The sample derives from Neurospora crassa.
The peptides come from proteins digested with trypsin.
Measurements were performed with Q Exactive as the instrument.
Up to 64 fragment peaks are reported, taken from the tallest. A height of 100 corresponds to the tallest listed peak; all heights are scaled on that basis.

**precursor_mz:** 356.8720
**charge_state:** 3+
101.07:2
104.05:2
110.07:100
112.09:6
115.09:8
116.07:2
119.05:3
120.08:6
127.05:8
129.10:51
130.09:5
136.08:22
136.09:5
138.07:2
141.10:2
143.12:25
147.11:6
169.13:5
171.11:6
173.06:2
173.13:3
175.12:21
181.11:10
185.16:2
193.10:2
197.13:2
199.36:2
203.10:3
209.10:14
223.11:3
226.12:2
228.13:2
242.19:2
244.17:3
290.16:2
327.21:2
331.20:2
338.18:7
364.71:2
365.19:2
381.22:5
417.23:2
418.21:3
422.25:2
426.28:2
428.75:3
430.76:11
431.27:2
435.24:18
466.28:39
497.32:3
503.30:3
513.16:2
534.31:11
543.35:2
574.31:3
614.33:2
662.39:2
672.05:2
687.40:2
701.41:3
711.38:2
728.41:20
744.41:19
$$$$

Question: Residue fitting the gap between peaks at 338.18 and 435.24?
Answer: Peak-to-peak difference 97.06; matches proline (P), residue mass 97.05.

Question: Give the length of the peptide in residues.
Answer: Length: 9 residues.

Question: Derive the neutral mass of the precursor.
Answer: 1067.594 Da, where the mass equals 3 times (m/z − 1.00728).

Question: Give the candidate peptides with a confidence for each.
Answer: HAVGLRPYR (99%)

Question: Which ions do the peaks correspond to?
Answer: 110.07: Imm-H, 112.09: Imm-R-NH3, 136.08: Imm-Y, 143.12: internal AV-CO, 171.11: internal AV, 175.12: y1, 181.11: a2, 209.10: b2, 228.13: internal AVG, 290.16: b3-H2O, 327.21: internal GLR, 338.18: y2, 365.19: b4, 381.22: y6^2, 417.23: y3-H2O, 418.21: y3-NH3, 422.25: y7-NH3^2, 430.76: y7^2, 435.24: y3, 466.28: y8^2, 574.31: y4-NH3, 687.40: y5-NH3, 744.41: y6-NH3

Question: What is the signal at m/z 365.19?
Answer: The ion observed at m/z 365.19 is b4. It represents the first 4 residues (HAVG), charge 1+.

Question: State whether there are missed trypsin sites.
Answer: No site was missed.

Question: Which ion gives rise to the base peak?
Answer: The annotation at m/z 110.07 is Imm-H, which stands for the immonium ion of histidine.